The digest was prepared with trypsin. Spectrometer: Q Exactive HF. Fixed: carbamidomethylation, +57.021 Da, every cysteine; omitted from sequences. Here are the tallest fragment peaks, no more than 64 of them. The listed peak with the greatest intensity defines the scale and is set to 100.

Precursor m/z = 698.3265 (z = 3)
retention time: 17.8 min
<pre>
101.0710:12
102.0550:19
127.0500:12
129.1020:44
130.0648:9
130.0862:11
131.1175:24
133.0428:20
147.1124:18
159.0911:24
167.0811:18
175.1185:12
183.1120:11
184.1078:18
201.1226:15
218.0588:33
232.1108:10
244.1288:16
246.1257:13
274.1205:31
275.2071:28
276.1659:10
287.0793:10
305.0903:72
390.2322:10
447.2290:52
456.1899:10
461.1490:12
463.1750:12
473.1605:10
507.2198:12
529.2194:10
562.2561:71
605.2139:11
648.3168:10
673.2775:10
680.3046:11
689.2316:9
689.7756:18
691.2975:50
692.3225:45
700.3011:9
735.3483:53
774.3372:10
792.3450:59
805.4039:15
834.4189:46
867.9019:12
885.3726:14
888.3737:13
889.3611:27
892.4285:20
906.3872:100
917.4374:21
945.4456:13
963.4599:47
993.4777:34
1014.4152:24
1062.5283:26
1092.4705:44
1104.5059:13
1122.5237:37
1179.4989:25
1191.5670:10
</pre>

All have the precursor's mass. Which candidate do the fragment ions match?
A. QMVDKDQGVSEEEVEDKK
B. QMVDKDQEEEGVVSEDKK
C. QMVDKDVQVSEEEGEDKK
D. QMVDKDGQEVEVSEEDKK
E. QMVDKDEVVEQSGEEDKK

Option D. The b and y ions that match come to 6 for A, 5 for B, 5 for C, 12 for D and 7 for E.

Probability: 0.99
Ion assignments:
- y6, 735.35
- y8, 963.46
- y7, 834.42
- parent-H2O+++, 692.32
- y1-H2O, 129.10
- y2, 275.21
- y9, 1062.53
- b9-NH3, 1014.42
- y16++, 917.44
- E immonium, 102.06
- y1, 147.11
- b8-NH3, 885.37
- y8-H2O, 945.45
- internal SEED, 461.15
- b9-H2O++, 507.22
- a1, 101.07
- y15++, 867.90
- y1-NH3, 130.09
- y3, 390.23
- b4-H2O, 456.19
- b7, 774.34
- y5, 648.32
- y10, 1191.57
- a2, 232.11
- b6-NH3, 700.30
Looks chimeric with: LCETSSDNTLQK, charge 2, m/z 698.32; its peaks: b2 274.12, y7 805.40, y8 892.43, y9 993.48, y10 1122.52